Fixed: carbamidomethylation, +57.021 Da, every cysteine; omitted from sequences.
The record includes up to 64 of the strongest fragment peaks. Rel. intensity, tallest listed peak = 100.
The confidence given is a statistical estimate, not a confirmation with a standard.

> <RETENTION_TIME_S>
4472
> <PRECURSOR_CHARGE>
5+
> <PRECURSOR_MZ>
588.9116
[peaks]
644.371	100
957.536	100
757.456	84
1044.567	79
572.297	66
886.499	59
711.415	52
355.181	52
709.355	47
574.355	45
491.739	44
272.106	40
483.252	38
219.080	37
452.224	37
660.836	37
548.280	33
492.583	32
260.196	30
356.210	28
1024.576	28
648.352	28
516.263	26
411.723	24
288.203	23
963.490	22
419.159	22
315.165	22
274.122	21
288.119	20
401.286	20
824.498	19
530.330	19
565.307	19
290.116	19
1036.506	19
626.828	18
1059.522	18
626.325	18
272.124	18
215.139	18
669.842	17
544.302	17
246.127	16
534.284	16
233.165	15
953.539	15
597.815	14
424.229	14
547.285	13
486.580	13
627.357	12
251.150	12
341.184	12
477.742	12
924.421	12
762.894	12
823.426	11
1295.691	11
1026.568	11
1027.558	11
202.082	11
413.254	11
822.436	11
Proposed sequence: RVNMAHLCIVGSHAVN(+0.98)GVAEIHSNIIK
Match confidence: 0.95
Close rivals: none found
Modifications: deamidation on N16
Formula: C126H210N40O37S2
Share of listed intensity explained: 50%
Cleavages seen: 17 of 26
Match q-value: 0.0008
Taxon: Dicentrarchus labrax
Precursor neutral mass: 2939.522 Da
Matched peaks: internal SN at 202.082, internal LC-CO at 246.127, internal HL at 251.150, y2 at 260.196, internal VN(+0.98)G at 272.124, internal LC at 274.122, internal SNI at 315.165, b6++ at 355.181, y6++ at 356.210, b7++ at 411.723, internal IHSN at 452.224, b4-H2O at 483.252, b8++ at 491.739, b13+++ at 492.583, b14+++ at 516.263, a5 at 544.302, b9++ at 548.280, b5 at 572.297, y5 at 574.355, b10++ at 597.815, b11++ at 626.325, b11++ isotope at 626.828, y12++ at 648.352, b12-H2O++ at 660.836, b12++ at 669.842, b6 at 709.355, y6 at 711.415, b7 at 822.436, b15++ at 823.426, y7 at 824.498, y8 at 953.539, y9 at 1024.576, y12 at 1295.691

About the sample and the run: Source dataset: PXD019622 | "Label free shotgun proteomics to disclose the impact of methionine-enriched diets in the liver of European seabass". The sample was sourced from Dicentrarchus labrax. The sample: material: liver; time: 85 days of feeding. Protein digestion was performed with trypsin. The mass spectrometer used for acquisition was Q Exactive.